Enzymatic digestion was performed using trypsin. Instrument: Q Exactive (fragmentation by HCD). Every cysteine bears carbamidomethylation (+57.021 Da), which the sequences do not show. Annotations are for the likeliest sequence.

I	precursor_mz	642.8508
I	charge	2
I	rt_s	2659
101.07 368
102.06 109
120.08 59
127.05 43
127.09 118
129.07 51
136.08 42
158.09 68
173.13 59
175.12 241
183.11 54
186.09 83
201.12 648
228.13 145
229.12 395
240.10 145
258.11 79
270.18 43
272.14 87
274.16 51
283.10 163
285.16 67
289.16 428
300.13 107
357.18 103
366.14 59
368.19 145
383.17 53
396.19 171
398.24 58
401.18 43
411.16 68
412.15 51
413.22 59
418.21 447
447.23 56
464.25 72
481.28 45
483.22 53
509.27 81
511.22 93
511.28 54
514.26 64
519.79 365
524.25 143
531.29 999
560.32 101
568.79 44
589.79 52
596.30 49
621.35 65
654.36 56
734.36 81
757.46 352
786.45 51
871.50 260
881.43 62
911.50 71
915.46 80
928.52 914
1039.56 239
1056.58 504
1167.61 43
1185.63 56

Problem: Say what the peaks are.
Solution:
ion	m/z
y1 +R	175.12
y2 +N	289.16
y3 +E	418.21
y4 +I	531.29
y6 +LI	757.46
y7 +N	871.50
y8 +G	928.52
y9 +Q	1056.58
y10 +E	1185.63
b2 +VE	229.12
b3 +Q	357.18
y1-NH3	158.09
y2-NH3	272.14
y3-NH3	401.18
y4-NH3	514.26
y8-NH3	911.50
y9-NH3	1039.56
y9-H2O²⁺	519.79
y10-H2O	1167.61
b4-H2O	396.19
b5-NH3	511.22
a2	201.12
int QG	186.09
int NL	228.13
int EQ-H2O	240.10
int EQ	258.11
int GNL	285.16
int QGN	300.13
int GNLI	398.24
int QGNL	413.22
immonium Q	101.07
immonium E	102.06

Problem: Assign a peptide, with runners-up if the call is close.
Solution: VEQGNLIIENR
Certainty: 99%

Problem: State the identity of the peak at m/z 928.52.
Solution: Ion: y8. m/z: 928.52. Corresponds to the last 8 residues (GNLIIENR), charge 1+.

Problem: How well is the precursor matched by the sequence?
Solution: Since the calculated m/z is 642.8490, the error works out to +2.9 ppm.

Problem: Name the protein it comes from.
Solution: Ferredoxin (MMJJ_13750, A0A2L1CBR1), residues 91 to 101 (shared; other genes: 4).

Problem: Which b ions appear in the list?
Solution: b2 and b3.